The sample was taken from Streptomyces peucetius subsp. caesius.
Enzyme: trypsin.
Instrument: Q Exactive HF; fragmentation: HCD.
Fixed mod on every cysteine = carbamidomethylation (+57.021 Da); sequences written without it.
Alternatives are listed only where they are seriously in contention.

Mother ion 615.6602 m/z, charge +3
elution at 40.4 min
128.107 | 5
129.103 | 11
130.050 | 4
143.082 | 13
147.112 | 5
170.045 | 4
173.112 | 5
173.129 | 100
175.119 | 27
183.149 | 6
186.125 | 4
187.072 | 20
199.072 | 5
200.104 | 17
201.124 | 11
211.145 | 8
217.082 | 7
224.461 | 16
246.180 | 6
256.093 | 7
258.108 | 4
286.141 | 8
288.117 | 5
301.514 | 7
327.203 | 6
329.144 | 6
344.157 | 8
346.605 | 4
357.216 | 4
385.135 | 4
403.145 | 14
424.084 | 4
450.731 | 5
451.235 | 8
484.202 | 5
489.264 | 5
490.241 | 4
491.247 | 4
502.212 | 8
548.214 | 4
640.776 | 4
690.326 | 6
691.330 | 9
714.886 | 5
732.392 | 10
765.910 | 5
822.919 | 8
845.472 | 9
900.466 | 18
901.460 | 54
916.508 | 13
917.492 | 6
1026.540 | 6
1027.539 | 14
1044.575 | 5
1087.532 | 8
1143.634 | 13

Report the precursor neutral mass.
Subtract 1.00728 from the m/z and multiply the result by 3: 1843.959 Da.

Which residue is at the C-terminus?
It is lysine (K).

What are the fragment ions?
147.11: y1, 246.18: y2, 489.26: y4, 732.39: y6, 845.47: y7, 916.51: y8, 1044.58: y9, 1143.63: y10, 714.89: y13^2+, 822.92: y15^2+, 201.12: b2, 129.10: y1-H2O, 357.22: y3-NH3, 1027.54: y9-NH3, 173.13: a2, 286.14: internal GEV, 288.12: internal TGE, 327.20: internal VVQ, 403.15: internal DTGE

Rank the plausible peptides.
{"TVDTGEVVQAIDKDQVK": "99%"}

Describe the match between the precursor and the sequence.
The calculated m/z comes out at 615.6582, for an error of +3.3 ppm.

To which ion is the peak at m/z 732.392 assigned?
The peak at m/z 732.392 is y6: the last 6 residues (DKDQVK), charge 1+.

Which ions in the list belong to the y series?
y1, y2, y4, y6, y7, y8, y9, y10, y13 and y15.